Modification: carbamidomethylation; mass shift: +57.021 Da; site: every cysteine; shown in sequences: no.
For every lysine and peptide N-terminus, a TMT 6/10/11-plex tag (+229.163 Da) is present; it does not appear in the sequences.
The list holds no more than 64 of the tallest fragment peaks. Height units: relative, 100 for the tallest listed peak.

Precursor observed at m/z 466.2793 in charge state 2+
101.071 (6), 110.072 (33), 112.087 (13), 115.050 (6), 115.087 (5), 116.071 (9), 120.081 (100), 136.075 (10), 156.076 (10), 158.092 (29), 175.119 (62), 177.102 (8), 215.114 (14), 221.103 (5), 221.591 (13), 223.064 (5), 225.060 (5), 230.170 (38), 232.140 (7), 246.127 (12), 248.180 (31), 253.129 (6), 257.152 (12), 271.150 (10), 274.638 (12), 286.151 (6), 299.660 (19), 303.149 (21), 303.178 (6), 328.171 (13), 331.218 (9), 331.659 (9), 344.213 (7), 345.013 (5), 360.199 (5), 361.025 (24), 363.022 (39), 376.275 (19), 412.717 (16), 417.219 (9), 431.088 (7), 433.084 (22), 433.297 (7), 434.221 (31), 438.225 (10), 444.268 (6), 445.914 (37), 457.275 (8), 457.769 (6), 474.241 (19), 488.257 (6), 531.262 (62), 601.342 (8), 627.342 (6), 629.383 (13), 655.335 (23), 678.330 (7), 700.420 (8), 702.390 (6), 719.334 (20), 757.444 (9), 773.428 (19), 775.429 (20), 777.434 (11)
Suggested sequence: TLGQAGR
Probability correct: 98%
Formula: C36[13C]4H71N12[15N]O12
Calculated mass: 930.5450 Da
Error: -1.0 ppm
Organism: Oceanidesulfovibrio marinus
Observed mass: 930.544 Da
Specificity: one end was not made by the enzyme
Identified fragments:
* 101.07 = immonium Q
* 112.09 = immonium R-NH3
* 158.09 = y1-NH3
* 175.12 = y1
* 215.11 = y2-NH3
* 230.17 = whole tag
* 232.14 = y2
* 286.15 = y3-NH3
* 303.18 = y3
* 331.22 = b1
* 457.28 = prec-H2O^2
* 457.77 = prec-NH3^2
* 488.26 = y5
* 601.34 = y6
* 629.38 = b4
* 700.42 = b5
* 757.44 = b6

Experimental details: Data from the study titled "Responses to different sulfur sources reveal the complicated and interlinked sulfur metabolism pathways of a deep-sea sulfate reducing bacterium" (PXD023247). The sample is from Oceanidesulfovibrio marinus. Sample conditions: run type: fraction series; strain: CS1; material: cells. Peptides were generated by digestion with trypsin. Mass spectrometer Q Exactive Plus, fragmentation HCD.